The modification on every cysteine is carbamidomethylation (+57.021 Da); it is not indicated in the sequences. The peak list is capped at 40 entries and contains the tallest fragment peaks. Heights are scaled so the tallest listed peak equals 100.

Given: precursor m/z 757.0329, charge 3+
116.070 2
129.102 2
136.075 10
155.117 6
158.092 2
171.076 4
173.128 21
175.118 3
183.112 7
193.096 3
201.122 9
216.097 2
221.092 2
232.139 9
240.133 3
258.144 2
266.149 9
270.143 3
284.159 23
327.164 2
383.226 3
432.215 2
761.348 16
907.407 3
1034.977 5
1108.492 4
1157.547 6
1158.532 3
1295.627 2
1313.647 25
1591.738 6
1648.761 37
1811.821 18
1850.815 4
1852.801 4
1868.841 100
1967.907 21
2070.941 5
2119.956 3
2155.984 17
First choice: ISTVGYGYDRPIADNNTAEGR
Posterior probability: 0.99
Error: -0.1 ppm
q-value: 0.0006
Residues whose order the peaks leave open: Y8-D9, P11-D14, N15-T17, A18-E19
Assignments:
mz,ion
1868.841,y17
1648.761,y15
1313.647,y12
284.159,b3-H2O
173.128,a2
1967.907,y18
1811.821,y16
2155.984,y20
761.348,y7
136.075,imm Y
232.139,y2
201.122,b2
183.112,b2-H2O
1157.547,y11
1591.738,y14
1034.977,y19^2+
1850.815,y17-H2O
193.096,GY-CO internal
240.133,TVG-H2O internal
175.118,y1
383.226,b4-H2O
258.144,TVG internal
221.092,GY internal
1295.627,y12-H2O
432.215,y4
158.092,y1-NH3
216.097,NT internal

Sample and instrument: Enzymatic digestion was performed using trypsin. Data acquired on Q Exactive. Processing: isotope clusters collapsed and converted to charge 1; other peaks left as measured.